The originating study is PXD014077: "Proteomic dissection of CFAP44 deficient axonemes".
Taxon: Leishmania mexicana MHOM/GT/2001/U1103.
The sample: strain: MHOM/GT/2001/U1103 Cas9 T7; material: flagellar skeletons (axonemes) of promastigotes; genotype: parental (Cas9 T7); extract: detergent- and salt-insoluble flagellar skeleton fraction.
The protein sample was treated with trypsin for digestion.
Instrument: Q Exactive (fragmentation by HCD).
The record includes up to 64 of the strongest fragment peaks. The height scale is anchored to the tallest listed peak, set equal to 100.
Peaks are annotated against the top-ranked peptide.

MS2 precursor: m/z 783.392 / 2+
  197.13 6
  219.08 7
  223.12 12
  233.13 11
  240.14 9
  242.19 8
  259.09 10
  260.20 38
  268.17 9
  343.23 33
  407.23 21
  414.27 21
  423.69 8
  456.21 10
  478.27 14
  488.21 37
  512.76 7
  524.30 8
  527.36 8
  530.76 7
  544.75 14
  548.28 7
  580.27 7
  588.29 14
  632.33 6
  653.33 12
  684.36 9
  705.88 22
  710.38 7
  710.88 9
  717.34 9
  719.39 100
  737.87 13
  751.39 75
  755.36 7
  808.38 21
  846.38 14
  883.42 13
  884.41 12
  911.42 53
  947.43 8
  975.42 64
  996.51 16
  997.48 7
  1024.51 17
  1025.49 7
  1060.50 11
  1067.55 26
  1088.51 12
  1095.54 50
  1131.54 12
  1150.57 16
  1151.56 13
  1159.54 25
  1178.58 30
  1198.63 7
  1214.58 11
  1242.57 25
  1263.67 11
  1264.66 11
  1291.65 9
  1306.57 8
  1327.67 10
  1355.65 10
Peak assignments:
mz,ion
260.20,y2
407.23,y3
478.27,y4
588.29,b5
717.34,b6
846.38,b7
423.69,b7^2
975.42,b8
488.21,b8^2
1088.51,b9
544.75,b9^2
1159.54,b10
580.27,b10^2
1306.57,b11
242.19,y2-H2O
343.23,y3-CH4SO
414.27,y4-CH4SO
527.36,y5-CH4SO
1198.63,y11-CH4SO
240.14,b2-CH4SO
524.30,b5-CH4SO
653.33,b6-CH4SO
911.42,b8-CH4SO
1095.54,b10-CH4SO
1242.57,b11-CH4SO
1355.65,b12-CH4SO
947.43,a8
1060.50,a9
1131.54,a10
751.39,p-CH4SO^2
Plausible peptides:
1. M(+15.99)RQGVEEELAM(+15.99)LK (0.99)
PTMs: oxidation on M1 and oxidation on M11
Matched intensity: 56%
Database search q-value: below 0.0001
Measured neutral mass: 1564.769 Da
Order not shown by the fragments: M1-V5, L12-K13